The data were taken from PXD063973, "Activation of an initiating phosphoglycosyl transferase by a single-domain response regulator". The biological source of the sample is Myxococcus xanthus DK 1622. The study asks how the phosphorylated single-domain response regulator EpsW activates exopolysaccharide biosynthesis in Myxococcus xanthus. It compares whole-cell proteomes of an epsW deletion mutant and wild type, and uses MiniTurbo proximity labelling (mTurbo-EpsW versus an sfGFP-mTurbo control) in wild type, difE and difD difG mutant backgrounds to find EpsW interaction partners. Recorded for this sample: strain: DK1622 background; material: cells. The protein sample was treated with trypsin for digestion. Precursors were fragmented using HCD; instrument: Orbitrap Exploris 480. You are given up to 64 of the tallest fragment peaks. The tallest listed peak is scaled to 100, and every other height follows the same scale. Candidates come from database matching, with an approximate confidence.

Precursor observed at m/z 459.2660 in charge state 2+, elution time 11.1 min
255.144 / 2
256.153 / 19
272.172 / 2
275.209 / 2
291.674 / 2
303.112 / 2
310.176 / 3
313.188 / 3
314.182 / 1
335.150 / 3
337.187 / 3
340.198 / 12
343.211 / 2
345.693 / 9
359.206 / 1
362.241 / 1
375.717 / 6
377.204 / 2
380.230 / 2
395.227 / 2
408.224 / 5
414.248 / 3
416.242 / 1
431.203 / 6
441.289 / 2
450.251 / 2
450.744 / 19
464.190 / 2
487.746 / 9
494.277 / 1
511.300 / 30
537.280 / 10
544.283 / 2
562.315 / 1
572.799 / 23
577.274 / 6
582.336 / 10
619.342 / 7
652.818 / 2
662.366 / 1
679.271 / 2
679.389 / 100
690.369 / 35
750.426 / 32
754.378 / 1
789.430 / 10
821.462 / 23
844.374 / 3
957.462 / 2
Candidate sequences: {"KVLIEC[Carbamidomethyl]R": "near certain, 99%"}
Modified residues: carbamidomethylation on C6 | Calculated mass: 916.5164 Da | Precursor error: +1.1 ppm | Share of listed intensity explained: 18% | Species: Myxococcus xanthus | Residues the ladder does not order: C6-R7
Fragment assignments: y2 (335.150) | precursor-NH3++ (450.744) | y3 (464.190) | y4 (577.274) | y5 (690.369) | y6 (789.430)